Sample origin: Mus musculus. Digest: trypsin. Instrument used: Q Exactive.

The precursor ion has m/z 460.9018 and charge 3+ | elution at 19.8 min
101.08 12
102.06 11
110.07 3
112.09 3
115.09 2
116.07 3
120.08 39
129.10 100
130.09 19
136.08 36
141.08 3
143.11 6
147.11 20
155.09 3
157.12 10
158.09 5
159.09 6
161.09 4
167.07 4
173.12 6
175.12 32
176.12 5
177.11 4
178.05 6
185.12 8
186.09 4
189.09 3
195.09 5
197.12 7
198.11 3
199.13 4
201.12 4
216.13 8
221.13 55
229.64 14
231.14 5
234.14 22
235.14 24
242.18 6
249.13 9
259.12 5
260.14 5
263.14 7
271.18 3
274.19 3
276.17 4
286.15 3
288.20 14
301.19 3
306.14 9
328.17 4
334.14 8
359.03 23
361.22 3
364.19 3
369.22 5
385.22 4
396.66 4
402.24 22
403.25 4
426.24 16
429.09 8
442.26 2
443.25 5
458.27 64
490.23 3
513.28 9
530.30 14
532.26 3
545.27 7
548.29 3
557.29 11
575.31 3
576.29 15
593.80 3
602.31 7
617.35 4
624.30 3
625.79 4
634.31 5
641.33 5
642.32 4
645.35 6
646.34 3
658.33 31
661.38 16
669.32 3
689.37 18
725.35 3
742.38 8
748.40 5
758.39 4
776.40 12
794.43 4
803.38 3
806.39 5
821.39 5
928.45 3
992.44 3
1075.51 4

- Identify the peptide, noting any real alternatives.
  IKFE(+57.02)M(+15.99)EQNLR
Confidence in the match: probable
Other candidates: none

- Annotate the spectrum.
  112.09: imm R-NH3, 120.08: imm F, 158.09: y1-NH3+, 175.12: y1+, 271.18: y2-NH3+, 288.20: y2+, 385.22: y3-NH3+, 402.24: y3+, 490.23: b7++, 513.28: y4-NH3+, 530.30: y4+, 575.31: b4+, 602.31: y9-CH4SO++, 625.79: y9-NH3++, 634.31: y9++, 641.33: y5-H2O+, 642.32: y5-NH3+, 742.38: y6-CH4SO+, 806.39: y6+, 928.45: y7-CH4SO+, 992.44: y7+, 1075.51: y8-CH4SO+

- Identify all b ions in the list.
  b4 and b7.

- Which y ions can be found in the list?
  y1, y2, y3, y4, y6, y7 and y9.

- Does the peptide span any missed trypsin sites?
  Total missed: 1 (after K2).